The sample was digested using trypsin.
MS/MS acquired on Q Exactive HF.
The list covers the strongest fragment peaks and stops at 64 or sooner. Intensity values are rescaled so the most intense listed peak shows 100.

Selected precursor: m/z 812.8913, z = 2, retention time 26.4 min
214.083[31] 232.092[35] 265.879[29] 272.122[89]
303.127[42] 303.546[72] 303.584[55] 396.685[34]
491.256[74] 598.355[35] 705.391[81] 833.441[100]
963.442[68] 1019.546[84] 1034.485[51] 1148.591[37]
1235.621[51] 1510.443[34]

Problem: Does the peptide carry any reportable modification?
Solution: No, none.

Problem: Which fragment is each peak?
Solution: 833.44 is y8, 1019.55 is y10, 705.39 is y7, 491.26 is y5, 1235.62 is y12, 303.13 is b4, 1148.59 is y11, 232.09 is b3, 214.08 is b3-H2O

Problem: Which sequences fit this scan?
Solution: SSGASSESVQTITQSGV, 99%

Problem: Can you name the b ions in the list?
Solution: b3 and b4.

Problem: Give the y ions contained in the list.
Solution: y5, y7, y8, y10, y11 and y12.

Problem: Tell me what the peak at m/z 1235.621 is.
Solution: The annotation at m/z 1235.621 is y12, which stands for the last 12 residues (SESVQTITQSGV), charge 1+.